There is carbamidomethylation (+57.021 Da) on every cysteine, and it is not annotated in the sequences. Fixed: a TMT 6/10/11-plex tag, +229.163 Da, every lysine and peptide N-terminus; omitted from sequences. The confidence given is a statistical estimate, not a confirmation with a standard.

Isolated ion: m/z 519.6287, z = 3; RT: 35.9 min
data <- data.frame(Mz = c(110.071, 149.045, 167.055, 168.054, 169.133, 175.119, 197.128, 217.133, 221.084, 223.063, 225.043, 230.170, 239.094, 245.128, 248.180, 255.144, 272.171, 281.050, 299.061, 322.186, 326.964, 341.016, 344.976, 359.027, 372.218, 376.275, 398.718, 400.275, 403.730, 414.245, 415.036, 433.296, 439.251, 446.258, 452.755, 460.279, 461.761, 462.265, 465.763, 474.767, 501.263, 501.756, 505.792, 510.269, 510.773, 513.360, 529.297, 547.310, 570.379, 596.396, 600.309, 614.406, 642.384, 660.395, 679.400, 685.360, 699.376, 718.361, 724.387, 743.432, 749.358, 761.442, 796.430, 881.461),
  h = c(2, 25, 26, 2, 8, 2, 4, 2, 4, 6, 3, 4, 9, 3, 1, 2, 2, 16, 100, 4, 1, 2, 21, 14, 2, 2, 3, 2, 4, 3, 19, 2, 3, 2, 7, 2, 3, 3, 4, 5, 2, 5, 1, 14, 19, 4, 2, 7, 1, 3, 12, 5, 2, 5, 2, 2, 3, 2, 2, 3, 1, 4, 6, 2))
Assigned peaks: {"y6": 600.309, "b3": 547.310, "y8": 796.430, "b4": 660.395, "intact tag": 230.170, "b5": 761.442, "y4": 414.245, "y8^2": 398.718, "y7": 699.376, "b5-H2O": 743.432, "y2-NH3": 255.144, "y1": 175.119, "b2": 460.279, "b3-H2O": 529.297, "y2": 272.171, "b4-H2O": 642.384}
Candidate peptides:
#1 MVSITPVGEAAPR | 0.90
Molecular formula: C65[13C]4H118N17[15N]O20S
Monoisotopic mass: 1555.8595 Da
Error: +3.1 ppm
Share of listed intensity explained: 14%
Backbone bonds with an ion: 9 of 12
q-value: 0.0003
Neutral mass: 1555.864 Da
Order taken from the database: M1-V2, G8-E9

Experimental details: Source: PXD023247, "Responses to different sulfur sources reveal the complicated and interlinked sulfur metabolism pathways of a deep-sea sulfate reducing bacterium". Organism of origin: Oceanidesulfovibrio marinus. Conditions of this sample: run type: fraction series; strain: CS1; material: cells. Digestion was done with trypsin. The instrument in this experiment was Q Exactive Plus; ions were fragmented by HCD.